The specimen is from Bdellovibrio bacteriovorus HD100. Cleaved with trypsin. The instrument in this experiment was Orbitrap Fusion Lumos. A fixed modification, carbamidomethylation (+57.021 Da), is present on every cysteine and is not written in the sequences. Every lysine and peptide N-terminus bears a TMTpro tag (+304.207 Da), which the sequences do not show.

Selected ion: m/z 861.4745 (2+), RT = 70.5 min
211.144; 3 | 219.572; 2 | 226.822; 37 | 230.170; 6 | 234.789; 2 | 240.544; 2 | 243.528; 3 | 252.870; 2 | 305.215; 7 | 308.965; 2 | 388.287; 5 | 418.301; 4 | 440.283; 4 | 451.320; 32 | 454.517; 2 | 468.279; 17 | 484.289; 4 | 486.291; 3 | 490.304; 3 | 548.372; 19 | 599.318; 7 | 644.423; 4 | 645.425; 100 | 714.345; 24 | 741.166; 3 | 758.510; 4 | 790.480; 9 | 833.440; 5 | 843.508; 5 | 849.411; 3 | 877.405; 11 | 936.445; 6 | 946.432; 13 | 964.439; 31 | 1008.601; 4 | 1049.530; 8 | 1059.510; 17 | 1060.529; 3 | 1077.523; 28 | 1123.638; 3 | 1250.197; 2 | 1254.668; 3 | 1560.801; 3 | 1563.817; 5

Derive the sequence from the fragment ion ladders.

The precursor at m/z 861.4745 with charge 2+ has a neutral mass of 1720.934 Da.

Reading the y ions from the C-terminus, with water plus a proton (19.018) as the start:
y1 451.320: +432.302 = K(+304.21)
y2 548.372: +97.052 = P
y3 645.425: +97.053 = P
y4 758.510: +113.085 = L/I
y6 1008.601: +250.091 = a gap, perhaps S + Y
y7 1123.638: +115.037 = D
y8 1254.668: +131.030 = M
Difference between MH+ and the last y ion: 467.27 = Y with the terminal +304.21

Here is the b series, read from the N-terminus and starting from a proton (1.007):
b1 468.279: +467.272 = Y with the terminal +304.21
b2 599.318: +131.039 = M
b3 714.345: +115.027 = D
b4 877.405: +163.060 = Y
b5 964.439: +87.034 = S
b6 1077.523: +113.084 = L/I
Step from the final b ion to the whole peptide (MH+ - H2O): 626.41 = an open gap

The peptide in the match is YMDYSLPPK, at 1720.936 Da by calculation. Telling L from I takes more than these masses.

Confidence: 99%
Peak annotations: 645.425 (y3), 451.320 (y1), 964.439 (b5), 1077.523 (b6), 714.345 (b3), 548.372 (y2), 1059.510 (b6-H2O), 468.279 (b1), 946.432 (b5-H2O), 877.405 (b4), 1049.530 (a6), 599.318 (b2), 305.215 (tag ion), 936.445 (a5), 440.283 (a1), 758.510 (y4), 1008.601 (y6), 849.411 (a4), 1254.668 (y8), 211.144 (int. LP), 1123.638 (y7)